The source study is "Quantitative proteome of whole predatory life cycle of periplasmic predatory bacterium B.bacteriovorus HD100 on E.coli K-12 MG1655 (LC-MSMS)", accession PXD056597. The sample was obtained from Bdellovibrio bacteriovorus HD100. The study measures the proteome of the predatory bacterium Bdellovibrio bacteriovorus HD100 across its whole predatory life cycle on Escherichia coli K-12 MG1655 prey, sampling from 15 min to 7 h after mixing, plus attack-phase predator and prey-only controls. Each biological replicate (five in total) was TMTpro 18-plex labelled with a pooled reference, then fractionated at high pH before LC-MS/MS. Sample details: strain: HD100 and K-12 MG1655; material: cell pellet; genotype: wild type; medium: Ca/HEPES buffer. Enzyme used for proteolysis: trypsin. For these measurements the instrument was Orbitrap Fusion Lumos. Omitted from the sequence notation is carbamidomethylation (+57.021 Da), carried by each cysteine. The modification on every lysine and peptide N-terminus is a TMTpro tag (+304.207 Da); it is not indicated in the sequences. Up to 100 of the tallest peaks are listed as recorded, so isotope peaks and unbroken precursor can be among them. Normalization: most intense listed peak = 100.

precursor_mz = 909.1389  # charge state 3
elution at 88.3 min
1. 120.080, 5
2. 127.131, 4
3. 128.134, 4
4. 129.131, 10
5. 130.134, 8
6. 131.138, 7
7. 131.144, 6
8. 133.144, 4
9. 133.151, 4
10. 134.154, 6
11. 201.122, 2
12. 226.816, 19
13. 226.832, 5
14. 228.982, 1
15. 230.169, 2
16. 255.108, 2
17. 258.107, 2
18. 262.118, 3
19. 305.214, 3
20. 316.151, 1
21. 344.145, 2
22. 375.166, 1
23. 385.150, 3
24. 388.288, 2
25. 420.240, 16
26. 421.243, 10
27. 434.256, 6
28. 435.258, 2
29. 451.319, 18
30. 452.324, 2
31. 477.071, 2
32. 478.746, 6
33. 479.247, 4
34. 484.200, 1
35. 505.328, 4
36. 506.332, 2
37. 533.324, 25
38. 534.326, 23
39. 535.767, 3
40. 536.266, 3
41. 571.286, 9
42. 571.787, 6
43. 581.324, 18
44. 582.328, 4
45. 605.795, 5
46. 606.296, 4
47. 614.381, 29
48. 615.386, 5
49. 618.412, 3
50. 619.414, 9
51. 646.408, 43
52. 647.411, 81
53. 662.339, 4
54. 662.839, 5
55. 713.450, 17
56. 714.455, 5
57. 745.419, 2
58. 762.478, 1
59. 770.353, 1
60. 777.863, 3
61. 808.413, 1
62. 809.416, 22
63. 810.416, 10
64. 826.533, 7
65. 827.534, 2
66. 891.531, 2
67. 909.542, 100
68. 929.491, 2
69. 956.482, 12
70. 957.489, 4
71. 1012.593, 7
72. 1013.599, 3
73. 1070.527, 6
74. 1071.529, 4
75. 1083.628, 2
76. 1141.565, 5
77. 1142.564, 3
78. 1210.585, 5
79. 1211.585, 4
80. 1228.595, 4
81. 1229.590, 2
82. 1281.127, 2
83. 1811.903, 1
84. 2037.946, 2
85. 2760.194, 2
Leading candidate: EFPMFNASIDDAAGEIVYK (65%); EFPMFNASIDDAAGELVYK (35%)
These differ only by I and L, which have the same mass.
Observed mass: 2724.395 Da
Peak labels (first sequence):
614.381  y2
809.416  b4
451.319  y1
581.324  b2
713.450  y3
956.482  b5
129.131  tag reporter
810.416  b4+i
130.134  tag reporter
1012.593  y6
131.138  tag reporter
826.533  y4
131.144  tag reporter
434.256  b1
134.154  tag reporter
1070.527  b6
1210.585  b8-H2O
714.455  y3+i
615.386  y2+i
120.080  immonium F
1141.565  b7
1228.595  b8
957.489  b5+i
127.131  tag reporter
1071.529  b6+i
128.134  tag reporter
1211.585  b8-H2O+i
133.151  tag reporter
582.328  b2+i
133.144  tag reporter
305.214  whole tag
262.118  int. FN
1013.599  y6+i
1142.564  b7+i
1229.590  b8+i
1083.628  y7
452.324  y1+i
344.145  int. IDD
827.534  y4+i
258.107  int. DAA
435.258  b1+i
201.122  int. SI
316.151  int. SID